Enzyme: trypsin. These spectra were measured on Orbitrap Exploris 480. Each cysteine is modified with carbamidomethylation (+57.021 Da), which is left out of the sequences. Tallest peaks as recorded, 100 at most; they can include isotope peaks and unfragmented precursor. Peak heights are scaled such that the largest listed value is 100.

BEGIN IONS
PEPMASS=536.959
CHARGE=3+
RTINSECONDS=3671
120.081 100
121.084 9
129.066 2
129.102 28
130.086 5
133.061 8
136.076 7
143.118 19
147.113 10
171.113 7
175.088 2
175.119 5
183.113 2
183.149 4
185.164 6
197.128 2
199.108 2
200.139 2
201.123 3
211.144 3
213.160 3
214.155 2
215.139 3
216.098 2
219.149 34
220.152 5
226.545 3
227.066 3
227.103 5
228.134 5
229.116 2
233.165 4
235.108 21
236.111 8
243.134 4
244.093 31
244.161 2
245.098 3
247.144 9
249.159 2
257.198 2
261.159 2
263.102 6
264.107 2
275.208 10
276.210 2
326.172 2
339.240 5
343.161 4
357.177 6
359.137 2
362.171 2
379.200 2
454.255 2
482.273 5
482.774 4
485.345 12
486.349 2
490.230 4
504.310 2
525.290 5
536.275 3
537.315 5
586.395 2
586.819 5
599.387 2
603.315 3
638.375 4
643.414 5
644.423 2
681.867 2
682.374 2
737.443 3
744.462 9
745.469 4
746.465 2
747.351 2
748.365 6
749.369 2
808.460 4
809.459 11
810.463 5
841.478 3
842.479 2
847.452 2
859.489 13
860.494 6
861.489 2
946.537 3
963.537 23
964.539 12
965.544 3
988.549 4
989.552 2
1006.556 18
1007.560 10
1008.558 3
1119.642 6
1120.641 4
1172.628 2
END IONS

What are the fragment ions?
mz,ion
147.113,y1 +K
275.208,y2 +K
485.345,y4 +PI
586.395,y5 +T
643.414,y6 +G
744.462,y7 +T
859.489,y8 +D
1006.556,y9 +F
1119.642,y10 +I
681.867,y12^2+ +DQ
247.144,b2 +FV
362.171,b3 +D
490.230,b4 +Q
603.315,b5 +I
129.102,y1-18
130.086,y1-17
257.198,y2-18
841.478,y8-18
988.549,y9-18
219.149,a2
171.113,internal TP-28
183.149,internal PI-28
199.108,internal TP
211.144,internal PI
216.098,internal DQ-28
233.165,internal IF-28
235.108,internal FD-28
244.093,internal DQ
261.159,internal IF
263.102,internal FD
339.240,internal PIK
343.161,internal VDQ
357.177,internal DQI
120.081,immonium F
121.084,immonium F iso1
220.152,a2 iso1
236.111,internal FD-28 iso1
245.098,internal DQ iso1
264.107,internal FD iso1
276.210,y2 iso1
486.349,y4 iso1
644.423,y6 iso1
682.374,y12^2+ iso1
745.469,y7 iso1
842.479,y8-18 iso1
860.494,y8 iso1
989.552,y9-18 iso1
1007.560,y9 iso1
1008.558,y9 iso2
1120.641,y10 iso1

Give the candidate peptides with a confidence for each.
1. FVDQIFDTGTPIKK [99%]

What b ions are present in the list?
b2, b3, b4 and b5.

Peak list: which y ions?
y1, y2, y4, y5, y6, y7, y8, y9, y10 and y12.

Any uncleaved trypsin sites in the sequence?
missed=1; after K13.